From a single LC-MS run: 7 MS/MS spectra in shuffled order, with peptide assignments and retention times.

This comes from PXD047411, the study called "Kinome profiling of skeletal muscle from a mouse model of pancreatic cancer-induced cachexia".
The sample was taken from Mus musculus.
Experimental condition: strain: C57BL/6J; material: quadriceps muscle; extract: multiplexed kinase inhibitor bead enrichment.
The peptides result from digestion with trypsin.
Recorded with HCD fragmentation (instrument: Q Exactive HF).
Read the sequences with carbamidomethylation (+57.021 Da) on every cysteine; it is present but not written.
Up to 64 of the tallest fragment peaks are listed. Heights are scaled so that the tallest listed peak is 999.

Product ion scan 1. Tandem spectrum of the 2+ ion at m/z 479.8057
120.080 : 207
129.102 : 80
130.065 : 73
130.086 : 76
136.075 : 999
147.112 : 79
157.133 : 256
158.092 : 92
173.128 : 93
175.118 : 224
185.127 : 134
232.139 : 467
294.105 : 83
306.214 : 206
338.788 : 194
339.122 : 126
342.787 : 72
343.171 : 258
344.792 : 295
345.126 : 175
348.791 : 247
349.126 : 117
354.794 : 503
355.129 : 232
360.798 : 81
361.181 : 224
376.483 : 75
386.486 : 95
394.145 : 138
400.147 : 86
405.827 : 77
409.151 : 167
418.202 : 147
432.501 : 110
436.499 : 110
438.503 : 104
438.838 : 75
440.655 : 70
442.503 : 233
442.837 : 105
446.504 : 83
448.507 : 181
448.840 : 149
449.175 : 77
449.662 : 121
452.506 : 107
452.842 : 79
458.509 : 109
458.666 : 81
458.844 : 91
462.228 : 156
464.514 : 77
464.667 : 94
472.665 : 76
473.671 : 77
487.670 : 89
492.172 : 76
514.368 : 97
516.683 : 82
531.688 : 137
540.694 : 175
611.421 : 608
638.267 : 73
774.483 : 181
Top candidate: ALYPLLIR, probability 0.95
Explained peaks: 175.118 -> y(1) +R; 514.368 -> y(4) +LLI; 611.421 -> y(5) +P; 306.214 -> y(5)^2; 774.483 -> y(6) +Y; 185.127 -> b(2) +AL; 158.092 -> y(1)-17; 157.133 -> a(2); 136.075 -> immonium Y
Recorded at 81.3 min

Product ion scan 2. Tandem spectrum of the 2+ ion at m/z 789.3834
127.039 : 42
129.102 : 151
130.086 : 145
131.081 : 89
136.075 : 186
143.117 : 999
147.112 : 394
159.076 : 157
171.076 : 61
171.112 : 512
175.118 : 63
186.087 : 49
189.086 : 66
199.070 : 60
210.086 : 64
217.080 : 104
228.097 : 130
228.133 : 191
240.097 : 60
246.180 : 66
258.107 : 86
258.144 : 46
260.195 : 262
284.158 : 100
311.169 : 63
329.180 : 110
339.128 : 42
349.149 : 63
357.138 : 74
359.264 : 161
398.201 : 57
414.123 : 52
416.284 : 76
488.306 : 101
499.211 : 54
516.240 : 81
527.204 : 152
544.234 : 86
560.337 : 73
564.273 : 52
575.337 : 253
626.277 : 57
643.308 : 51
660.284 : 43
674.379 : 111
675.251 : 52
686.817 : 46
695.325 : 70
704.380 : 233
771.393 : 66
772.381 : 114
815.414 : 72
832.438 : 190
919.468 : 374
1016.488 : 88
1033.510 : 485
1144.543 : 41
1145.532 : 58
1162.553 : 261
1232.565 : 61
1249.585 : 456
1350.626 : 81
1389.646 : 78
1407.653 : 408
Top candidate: AVGTSENSQESEVIK, probability 0.99
Explained peaks: 147.112 -> y(1) +K; 260.195 -> y(2) +I; 359.264 -> y(3) +V; 488.306 -> y(4) +E; 575.337 -> y(5) +S; 704.380 -> y(6) +E; 832.438 -> y(7) +Q; 919.468 -> y(8) +S; 1033.510 -> y(9) +N; 1162.553 -> y(10) +E; 1249.585 -> y(11) +S; 1350.626 -> y(12) +T; 1407.653 -> y(13) +G; 171.112 -> b(2) +AV; 228.133 -> b(3) +G; 329.180 -> b(4) +T; 129.102 -> y(1)-18; 130.086 -> y(1)-17; 815.414 -> y(7)-17; 1016.488 -> y(9)-17; 1144.543 -> y(10)-18; 1145.532 -> y(10)-17; 1232.565 -> y(11)-17; 1389.646 -> y(13)-18; 695.325 -> y(13)-18^2; 311.169 -> b(4)-18; 398.201 -> b(5)-18; 143.117 -> a(2); 131.081 -> int GT-28; 159.076 -> int GT; 171.076 -> int TS-18; 189.086 -> int TS; 199.070 -> int SE-18; 217.080 -> int SE; 240.097 -> int QE-18; 258.107 -> int QE; 258.144 -> int VGT
Recorded at 33.4 min

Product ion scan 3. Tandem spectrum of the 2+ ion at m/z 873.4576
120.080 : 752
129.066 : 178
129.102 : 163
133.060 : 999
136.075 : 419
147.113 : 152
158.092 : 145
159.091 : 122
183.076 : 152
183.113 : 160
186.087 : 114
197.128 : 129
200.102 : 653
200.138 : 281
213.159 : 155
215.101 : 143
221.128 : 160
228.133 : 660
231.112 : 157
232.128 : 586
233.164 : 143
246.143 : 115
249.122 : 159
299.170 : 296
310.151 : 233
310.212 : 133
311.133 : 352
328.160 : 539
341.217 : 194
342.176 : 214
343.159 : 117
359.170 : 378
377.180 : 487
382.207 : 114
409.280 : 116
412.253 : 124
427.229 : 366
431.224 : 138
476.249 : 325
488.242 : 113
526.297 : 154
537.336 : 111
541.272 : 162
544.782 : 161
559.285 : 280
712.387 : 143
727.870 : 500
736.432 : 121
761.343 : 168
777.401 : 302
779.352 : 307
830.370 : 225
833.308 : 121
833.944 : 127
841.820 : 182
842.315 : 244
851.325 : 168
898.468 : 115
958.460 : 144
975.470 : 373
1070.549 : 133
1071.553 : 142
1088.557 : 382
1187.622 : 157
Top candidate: FTQVTDSPVLVQAQVN, probability 0.99
Explained peaks: 133.060 -> y(1) +N; 232.128 -> y(2) +V; 431.224 -> y(4) +AQ; 559.285 -> y(5) +Q; 249.122 -> b(2) +FT; 377.180 -> b(3) +Q; 476.249 -> b(4) +V; 779.352 -> b(7) +TDS; 975.470 -> b(9) +PV; 1088.557 -> b(10) +L; 1187.622 -> b(11) +V; 215.101 -> y(2)-17; 342.176 -> y(3)-18; 343.159 -> y(3)-17; 231.112 -> b(2)-18; 359.170 -> b(3)-18; 761.343 -> b(7)-18; 1070.549 -> b(10)-18; 221.128 -> a(2); 197.128 -> int PV; 200.102 -> int QA; 200.138 -> int QV-28; 213.159 -> int VL; 228.133 -> int QV; 299.170 -> int VQA; 310.212 -> int PVL; 328.160 -> int QAQ; 341.217 -> int LVQ; 409.280 -> int PVLV; 412.253 -> int LVQA; 427.229 -> int VQAQ; 537.336 -> int PVLVQ; 120.080 -> immonium F; 1071.553 -> b(10)-18+i
Recorded at 88.2 min

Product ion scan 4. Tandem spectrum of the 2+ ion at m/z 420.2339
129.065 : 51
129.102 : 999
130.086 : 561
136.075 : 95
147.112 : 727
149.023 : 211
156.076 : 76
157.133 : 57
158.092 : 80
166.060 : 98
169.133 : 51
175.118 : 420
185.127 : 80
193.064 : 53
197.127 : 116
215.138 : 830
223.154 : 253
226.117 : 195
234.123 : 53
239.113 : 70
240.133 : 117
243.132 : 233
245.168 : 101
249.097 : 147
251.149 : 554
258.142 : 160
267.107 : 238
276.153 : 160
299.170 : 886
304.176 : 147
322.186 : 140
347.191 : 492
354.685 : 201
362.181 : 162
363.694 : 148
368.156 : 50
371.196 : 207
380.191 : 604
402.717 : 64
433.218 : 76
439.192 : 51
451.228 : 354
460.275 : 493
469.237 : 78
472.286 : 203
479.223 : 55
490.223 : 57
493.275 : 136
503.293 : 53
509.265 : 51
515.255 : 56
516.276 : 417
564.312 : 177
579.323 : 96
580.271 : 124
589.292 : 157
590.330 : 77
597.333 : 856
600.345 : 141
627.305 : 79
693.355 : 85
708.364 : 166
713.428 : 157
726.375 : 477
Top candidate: LEHLAEK, probability 0.98
Explained peaks: 147.112 -> y(1) +K; 276.153 -> y(2) +E; 347.191 -> y(3) +A; 460.275 -> y(4) +L; 597.333 -> y(5) +H; 299.170 -> y(5)^2; 726.375 -> y(6) +E; 363.694 -> y(6)^2; 243.132 -> b(2) +LE; 380.191 -> b(3) +H; 493.275 -> b(4) +L; 564.312 -> b(5) +A; 693.355 -> b(6) +E; 129.102 -> y(1)-18; 130.086 -> y(1)-17; 258.142 -> y(2)-18; 579.323 -> y(5)-18; 708.364 -> y(6)-18; 354.685 -> y(6)-18^2; 362.181 -> b(3)-18; 215.138 -> a(2); 157.133 -> int LA-28; 185.127 -> int LA; 223.154 -> int HL-28; 239.113 -> int EH-28; 249.097 -> int EH-18; 251.149 -> int HL; 267.107 -> int EH; 322.186 -> int HLA; 451.228 -> int EHLA
Recorded at 8.3 min

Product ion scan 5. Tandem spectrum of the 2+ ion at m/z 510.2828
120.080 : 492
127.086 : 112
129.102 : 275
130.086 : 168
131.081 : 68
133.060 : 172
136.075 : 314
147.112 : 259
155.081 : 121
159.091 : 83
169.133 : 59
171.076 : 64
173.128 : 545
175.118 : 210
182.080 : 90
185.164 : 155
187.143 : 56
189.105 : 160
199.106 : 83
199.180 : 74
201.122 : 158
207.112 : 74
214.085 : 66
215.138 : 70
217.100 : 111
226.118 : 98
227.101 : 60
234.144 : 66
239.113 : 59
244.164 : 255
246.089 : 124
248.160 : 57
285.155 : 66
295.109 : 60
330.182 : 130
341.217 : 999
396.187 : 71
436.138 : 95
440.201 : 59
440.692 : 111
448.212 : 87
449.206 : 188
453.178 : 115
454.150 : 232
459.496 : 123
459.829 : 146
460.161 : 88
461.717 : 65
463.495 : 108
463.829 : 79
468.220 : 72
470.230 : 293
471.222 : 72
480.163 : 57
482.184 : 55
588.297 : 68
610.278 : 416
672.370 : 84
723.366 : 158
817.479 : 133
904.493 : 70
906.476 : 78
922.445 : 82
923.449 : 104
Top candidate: LSFM(+15.99)AIPPK, probability 0.99
Explained peaks: 147.112 -> y(1) +K; 244.164 -> y(2) +P; 341.217 -> y(3) +P; 672.370 -> y(6) +M(+15.99)AI; 906.476 -> y(8) +SF; 201.122 -> b(2) +LS; 129.102 -> y(1)-18; 130.086 -> y(1)-17; 330.182 -> b(3)-18; 173.128 -> a(2); 453.178 -> int SFM(+15.99)A; 120.080 -> immonium F
Recorded at 58.6 min

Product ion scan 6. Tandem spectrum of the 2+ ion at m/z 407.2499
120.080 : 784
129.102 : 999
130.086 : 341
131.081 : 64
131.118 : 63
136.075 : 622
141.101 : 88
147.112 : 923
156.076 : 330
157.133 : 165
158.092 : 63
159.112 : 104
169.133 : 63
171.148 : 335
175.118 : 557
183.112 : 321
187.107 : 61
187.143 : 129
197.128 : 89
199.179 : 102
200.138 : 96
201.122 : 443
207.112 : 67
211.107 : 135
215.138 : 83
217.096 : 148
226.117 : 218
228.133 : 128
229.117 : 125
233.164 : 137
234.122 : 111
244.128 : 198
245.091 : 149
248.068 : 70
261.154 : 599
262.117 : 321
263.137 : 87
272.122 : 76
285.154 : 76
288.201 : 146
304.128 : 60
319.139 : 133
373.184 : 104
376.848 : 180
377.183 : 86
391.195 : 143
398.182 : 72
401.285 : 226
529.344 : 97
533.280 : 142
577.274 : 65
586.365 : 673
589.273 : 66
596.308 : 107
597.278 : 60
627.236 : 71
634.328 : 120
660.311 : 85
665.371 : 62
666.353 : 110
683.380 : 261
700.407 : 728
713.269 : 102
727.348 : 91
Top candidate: LNGQLIR, probability 0.99
Explained peaks: 175.118 -> y(1) +R; 288.201 -> y(2) +I; 401.285 -> y(3) +L; 529.344 -> y(4) +Q; 586.365 -> y(5) +G; 700.407 -> y(6) +N; 228.133 -> b(2) +LN; 285.154 -> b(3) +G; 158.092 -> y(1)-17; 683.380 -> y(6)-17; 211.107 -> b(2)-17; 200.138 -> a(2)
Recorded at 29.7 min

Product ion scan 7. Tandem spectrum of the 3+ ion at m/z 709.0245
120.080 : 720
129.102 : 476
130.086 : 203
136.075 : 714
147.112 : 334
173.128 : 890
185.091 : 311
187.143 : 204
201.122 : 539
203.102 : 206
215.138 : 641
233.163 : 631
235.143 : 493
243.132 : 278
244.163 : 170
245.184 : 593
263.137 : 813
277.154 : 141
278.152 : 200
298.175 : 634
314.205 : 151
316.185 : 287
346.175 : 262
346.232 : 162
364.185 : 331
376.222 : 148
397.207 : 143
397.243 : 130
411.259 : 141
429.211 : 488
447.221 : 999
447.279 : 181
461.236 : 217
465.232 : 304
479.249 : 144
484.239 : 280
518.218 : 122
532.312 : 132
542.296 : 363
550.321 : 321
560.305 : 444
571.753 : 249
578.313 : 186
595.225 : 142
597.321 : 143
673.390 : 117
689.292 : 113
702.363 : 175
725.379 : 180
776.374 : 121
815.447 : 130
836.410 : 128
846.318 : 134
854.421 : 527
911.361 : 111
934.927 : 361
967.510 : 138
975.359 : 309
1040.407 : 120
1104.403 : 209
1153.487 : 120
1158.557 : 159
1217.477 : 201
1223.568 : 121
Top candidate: KELTTEIDNNIEQISSYK, probability 0.99
Explained peaks: 147.112 -> y(1) +K; 397.207 -> y(3) +SY; 484.239 -> y(4) +S; 597.321 -> y(5) +I; 725.379 -> y(6) +Q; 854.421 -> y(7) +E; 967.510 -> y(8) +I; 702.363 -> b(6); 815.447 -> b(7) +I; 1158.557 -> b(10) +DNN; 129.102 -> y(1)-18; 130.086 -> y(1)-17; 836.410 -> y(7)-18; 136.075 -> immonium Y
Recorded at 77.3 min